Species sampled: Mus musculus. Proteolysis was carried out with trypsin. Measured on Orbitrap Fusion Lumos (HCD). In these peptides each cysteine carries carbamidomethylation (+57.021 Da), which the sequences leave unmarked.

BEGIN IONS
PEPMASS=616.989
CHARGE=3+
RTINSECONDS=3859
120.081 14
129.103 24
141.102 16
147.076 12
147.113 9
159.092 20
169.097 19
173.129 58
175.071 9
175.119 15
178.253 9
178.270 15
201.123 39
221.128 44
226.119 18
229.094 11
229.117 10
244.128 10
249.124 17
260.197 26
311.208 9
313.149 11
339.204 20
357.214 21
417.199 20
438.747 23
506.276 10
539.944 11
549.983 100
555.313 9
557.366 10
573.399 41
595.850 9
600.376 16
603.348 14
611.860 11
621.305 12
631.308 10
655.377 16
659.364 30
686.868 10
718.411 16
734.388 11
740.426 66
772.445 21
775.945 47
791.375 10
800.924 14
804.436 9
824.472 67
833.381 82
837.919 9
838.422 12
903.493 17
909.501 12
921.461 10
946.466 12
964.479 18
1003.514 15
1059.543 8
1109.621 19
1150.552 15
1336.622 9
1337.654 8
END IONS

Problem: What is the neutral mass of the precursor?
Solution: 1847.945 Da = 3 × (m/z − 1.00728).

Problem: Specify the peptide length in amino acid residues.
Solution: It has 16 residues.

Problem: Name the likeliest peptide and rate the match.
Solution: TFIDQGKLIPDDVMTR (99%)

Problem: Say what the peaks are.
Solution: y1 +R 175.12 | y4 +VMT 506.28 | y5 +D 621.31 | y7 +PD 833.38 | y7++ 417.20 | y8 +I 946.47 | y9 +L 1059.54 | y12++ +QGK 686.87 | y14++ +ID 800.92 | b2 +TF 249.12 | b8 903.49 | b15++ 837.92 | a2 221.13 | imm(F) 120.08 | b15++ isotope 838.42
Another precursor seems to contribute: SLPAGSLISLHIYALHR, 3+, precursor 616.68. Ions: b2 201.12 | y5 659.36 | y6 772.45 | y7 909.50 | y9 1109.62